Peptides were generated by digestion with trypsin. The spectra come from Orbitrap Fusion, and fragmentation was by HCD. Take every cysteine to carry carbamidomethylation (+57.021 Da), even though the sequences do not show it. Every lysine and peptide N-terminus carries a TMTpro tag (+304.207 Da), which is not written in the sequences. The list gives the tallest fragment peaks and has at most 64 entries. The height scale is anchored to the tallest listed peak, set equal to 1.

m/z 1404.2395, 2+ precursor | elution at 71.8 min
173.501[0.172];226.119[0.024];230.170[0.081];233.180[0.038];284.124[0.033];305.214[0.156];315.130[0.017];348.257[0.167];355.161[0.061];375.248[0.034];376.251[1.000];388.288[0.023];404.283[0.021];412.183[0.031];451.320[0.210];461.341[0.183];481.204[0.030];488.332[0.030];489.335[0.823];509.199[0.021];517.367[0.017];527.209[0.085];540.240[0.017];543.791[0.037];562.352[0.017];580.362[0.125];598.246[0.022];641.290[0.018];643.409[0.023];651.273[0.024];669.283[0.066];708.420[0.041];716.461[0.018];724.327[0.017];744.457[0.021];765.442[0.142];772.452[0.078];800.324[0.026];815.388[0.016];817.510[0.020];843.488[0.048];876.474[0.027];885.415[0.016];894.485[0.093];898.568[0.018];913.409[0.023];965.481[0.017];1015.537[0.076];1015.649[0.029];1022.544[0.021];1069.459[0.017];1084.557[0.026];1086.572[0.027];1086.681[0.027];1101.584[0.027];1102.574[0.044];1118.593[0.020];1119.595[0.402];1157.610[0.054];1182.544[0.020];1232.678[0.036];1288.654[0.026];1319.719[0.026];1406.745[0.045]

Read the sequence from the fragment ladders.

For precursor m/z 1404.2395 and charge 2+: neutral mass 2806.464 Da.

Reading from the C-terminal end, the y series starts at water plus a proton (19.018):
y1 451.320: +432.302 = K(+304.21)
y2 580.362: +129.042 = E
y3 708.420: +128.058 = Q
y4 765.442: +57.022 = G
y5 894.485: +129.043 = E
y6 1022.544: +128.059 = Q
y7 1119.595: +97.051 = P
y8 1232.678: +113.083 = L/I
y9 1319.719: +87.041 = S
y10 1406.745: +87.026 = S
Subtract the last y ion from the whole peptide (MH+): 1400.73 = an unread stretch

b ions read from the N-terminal end; the starting point is a proton (1.007):
b1 376.251: +375.244 = A with the terminal +304.21
b2 489.335: +113.084 = L/I
b4 643.409: +154.074 = a mass that would fit G + P
b5 772.452: +129.043 = E
b6 843.488: +71.036 = A
b8 1015.537: +172.049 = a mass that would fit D + G
b9 1086.572: +71.035 = A
b10 1157.610: +71.038 = A
b11 1288.654: +131.044 = M

From b 1288.654, y 1406.745 and the neutral mass: 113.08 = L/I

Together the steps give AL[154.074 Da]EA[172.049 Da]AAMLSSLPQEGQEK, with each open stretch written as its mass. L is written for L/I.

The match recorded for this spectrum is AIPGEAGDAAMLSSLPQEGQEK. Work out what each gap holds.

Gap 154.074 -> PG (154.074)
Gap 172.049 -> GD (172.048)
Its calculated mass is 2806.467 Da, and the precursor gives 2806.464.

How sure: very strong, 99%
Peak assignments: 451.320 (y1); 580.362 (y2); 708.420 (y3); 765.442 (y4); 894.485 (y5); 1022.544 (y6); 1119.595 (y7); 1232.678 (y8); 1319.719 (y9); 1406.745 (y10); 376.251 (b1); 489.335 (b2); 643.409 (b4); 772.452 (b5); 843.488 (b6); 1015.537 (b8); 1086.572 (b9); 1157.610 (b10); 1288.654 (b11); 562.352 (y2-18); 876.474 (y5-18); 1101.584 (y7-18); 1102.574 (y7-17); 348.257 (a1); 461.341 (a2); 744.457 (a5); 226.119 (internal PQ); 284.124 (internal PGE); 315.130 (internal QEG); 355.161 (internal PQE); 412.183 (internal PQEG); 527.209 (internal PGEAGD); 540.240 (internal PQEGQ); 669.283 (internal PQEGQE); 305.214 (intact tag)